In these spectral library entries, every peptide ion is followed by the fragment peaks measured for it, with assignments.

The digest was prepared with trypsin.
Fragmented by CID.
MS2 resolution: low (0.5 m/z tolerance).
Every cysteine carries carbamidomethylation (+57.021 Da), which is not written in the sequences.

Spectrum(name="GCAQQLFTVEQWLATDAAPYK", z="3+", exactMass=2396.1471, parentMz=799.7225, peaks=[(407.17,50,"y3"),(408.14,5,"y3 iso1"),(477.30,5),(478.23,25,"y4"),(482.42,5),(571.92,7),(637.22,5),(643.23,7),(658.25,13,"b6"),(664.22,10,"y6"),(665.18,5,"y6 iso1"),(716.42,5),(717.28,9),(725.28,5),(739.03,6),(756.70,5),(758.39,9),(760.31,5),(764.53,6),(765.41,21,"y7"),(771.46,6),(772.46,16,"b13-H2O++"),(773.75,13),(781.35,11,"b13++"),(782.12,11),(788.13,8),(805.26,12,"b7"),(836.33,24,"y8"),(837.46,6,"y8 iso1"),(850.34,6),(861.39,9,"y15-H2O++"),(867.20,6),(870.23,6),(888.12,5),(907.35,8),(915.97,10,"b16-H2O++"),(925.32,7),(941.48,6),(946.37,5),(949.58,6,"y9"),(951.40,14,"b17-H2O++"),(960.64,42,"b17++"),(961.24,7),(987.20,53,"b18-H2O++"),(988.19,10),(996.16,100,"b18++"),(996.93,11),(1004.06,7),(1005.43,10,"b9"),(1006.44,11),(1012.88,6),(1023.88,6),(1036.00,5),(1043.36,6),(1044.81,6),(1046.13,6),(1095.52,5),(1115.49,5),(1134.31,10),(1186.59,5),(1333.73,5),(1432.93,5),(1449.49,6),(1561.66,7,"b13")])
Confidence: 99%